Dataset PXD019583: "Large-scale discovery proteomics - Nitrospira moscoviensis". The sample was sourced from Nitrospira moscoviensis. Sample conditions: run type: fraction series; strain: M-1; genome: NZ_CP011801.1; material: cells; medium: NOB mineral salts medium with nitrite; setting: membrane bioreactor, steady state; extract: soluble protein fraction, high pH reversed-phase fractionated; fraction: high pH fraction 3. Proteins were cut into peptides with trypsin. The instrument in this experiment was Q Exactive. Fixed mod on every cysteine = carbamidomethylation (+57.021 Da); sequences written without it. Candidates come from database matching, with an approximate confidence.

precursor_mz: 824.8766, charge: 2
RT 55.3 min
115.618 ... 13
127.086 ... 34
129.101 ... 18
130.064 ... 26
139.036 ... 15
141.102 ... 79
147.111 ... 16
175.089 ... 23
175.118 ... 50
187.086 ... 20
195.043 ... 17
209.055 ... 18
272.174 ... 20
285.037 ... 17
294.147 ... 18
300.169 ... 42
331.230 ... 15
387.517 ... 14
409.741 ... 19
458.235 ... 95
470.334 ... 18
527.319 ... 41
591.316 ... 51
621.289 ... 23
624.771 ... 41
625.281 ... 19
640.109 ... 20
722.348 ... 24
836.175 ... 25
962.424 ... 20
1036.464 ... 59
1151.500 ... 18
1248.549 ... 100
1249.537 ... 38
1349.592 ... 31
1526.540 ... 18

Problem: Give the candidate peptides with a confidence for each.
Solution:
- LWTPDGEQTYPADR | near certain

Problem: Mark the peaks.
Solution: y1 +R 175.118, y4 +PAD 458.235, y5 +Y 621.289, y6 +T 722.348, y9 +GEQ 1036.464, y10 +D 1151.500, y11 +P 1248.549, y11++ 624.771, y12 +T 1349.592, b2 +LW 300.169, y8-NH3 962.424, a2 272.174

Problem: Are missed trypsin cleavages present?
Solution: Missed cleavages: none.

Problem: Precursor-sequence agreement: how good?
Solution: m/z (calc) = 824.8837; error = -8.6 ppm.

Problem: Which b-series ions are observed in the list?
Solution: b2.